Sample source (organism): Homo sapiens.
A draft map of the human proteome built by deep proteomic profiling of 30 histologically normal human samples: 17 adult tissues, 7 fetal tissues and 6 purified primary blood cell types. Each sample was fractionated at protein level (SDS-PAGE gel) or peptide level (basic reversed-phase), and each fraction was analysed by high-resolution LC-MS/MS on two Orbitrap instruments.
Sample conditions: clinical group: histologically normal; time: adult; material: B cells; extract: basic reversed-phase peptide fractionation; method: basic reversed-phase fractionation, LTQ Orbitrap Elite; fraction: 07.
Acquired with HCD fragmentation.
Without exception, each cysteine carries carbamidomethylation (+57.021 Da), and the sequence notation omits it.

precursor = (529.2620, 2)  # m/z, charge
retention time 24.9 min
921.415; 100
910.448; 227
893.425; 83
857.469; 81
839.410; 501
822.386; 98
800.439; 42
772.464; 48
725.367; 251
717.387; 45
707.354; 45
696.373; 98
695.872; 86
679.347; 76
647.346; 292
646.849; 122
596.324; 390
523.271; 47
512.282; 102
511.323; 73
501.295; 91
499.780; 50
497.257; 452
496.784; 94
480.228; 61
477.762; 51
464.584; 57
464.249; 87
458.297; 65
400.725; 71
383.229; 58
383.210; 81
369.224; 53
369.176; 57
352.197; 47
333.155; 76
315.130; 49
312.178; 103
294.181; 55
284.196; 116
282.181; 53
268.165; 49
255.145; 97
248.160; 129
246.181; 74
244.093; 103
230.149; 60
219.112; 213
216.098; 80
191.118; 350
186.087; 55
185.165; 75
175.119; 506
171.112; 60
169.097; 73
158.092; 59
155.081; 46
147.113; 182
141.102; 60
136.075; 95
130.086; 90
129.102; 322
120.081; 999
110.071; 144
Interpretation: FANEVNAHR
Reliability: 0.99
Modified residues: none
Formula: C45H68N16O14
Precursor error: -0.6 ppm
Bond coverage: 8 of 8
Protein: Microtubule-actin cross-linking factor 1, isoforms 6/7 (MACF1, O94854)
Protein positions: 2615-2623
Measured neutral mass: 1056.509 Da
Residues the ladder does not order: none
Fragment annotation:
110.071: immonium H
120.081: immonium F
158.092: y1-17
175.119: y1
186.087: internal AN
191.118: a2
216.098: internal NE-28
219.112: b2
244.093: internal NE
312.178: y2
315.130: internal ANE
333.155: b3
383.210: y3
480.228: y4-17
497.257: y4
596.324: y5
707.354: y6-18
725.367: y6
822.386: y7-17
839.410: y7
893.425: y8-17
910.448: y8